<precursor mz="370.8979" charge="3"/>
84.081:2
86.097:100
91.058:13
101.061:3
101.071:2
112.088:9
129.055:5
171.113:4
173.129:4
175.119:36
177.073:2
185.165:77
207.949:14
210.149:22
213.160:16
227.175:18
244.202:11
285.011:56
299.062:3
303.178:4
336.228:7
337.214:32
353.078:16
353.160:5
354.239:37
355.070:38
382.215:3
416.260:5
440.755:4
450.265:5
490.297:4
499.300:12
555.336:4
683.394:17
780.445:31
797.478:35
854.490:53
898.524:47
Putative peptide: LVTPQRLQR
ID confidence: 99%
Monoisotopic mass: 1109.6669 Da
Precursor mass error: +4.4 ppm
Share of listed intensity explained: 53%
Protein: Small ribosomal subunit protein eS6A (RPS6A, P0CX37)
Taxon: Saccharomyces cerevisiae
Assigned peaks:
84.081:2 = ?
86.097:100 = L/I immonium
91.058:13 = ?
101.061:3 = ?
101.071:2 = Q immonium
112.088:9 = R-NH3 immonium
129.055:5 = ?
171.113:4 = ?
173.129:4 = ?
175.119:36 = y1
177.073:2 = ?
185.165:77 = a2
207.949:14 = ?
210.149:22 = ?
213.160:16 = b2
227.175:18 = ?
244.202:11 = ?
285.011:56 = ?
299.062:3 = ?
303.178:4 = y2
336.228:7 = ?
337.214:32 = ?
353.078:16 = ?
353.160:5 = ?
354.239:37 = ?
355.070:38 = ?
382.215:3 = ?
416.260:5 = y3
440.755:4 = y7-H2O 2+
450.265:5 = ?
490.297:4 = y8-H2O 2+
499.300:12 = y8 2+
555.336:4 = y4-NH3
683.394:17 = y5-NH3
780.445:31 = y6-NH3
797.478:35 = y6
854.490:53 = ?
898.524:47 = y7

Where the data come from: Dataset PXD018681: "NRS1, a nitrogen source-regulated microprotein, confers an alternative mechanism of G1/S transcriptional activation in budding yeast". Species of origin: Saccharomyces cerevisiae. The sample: strain: S288C (BY4741); material: cells; extract: anti-MYC immunoprecipitate. Proteins were cut into peptides with trypsin. The instrument was Q Exactive HF.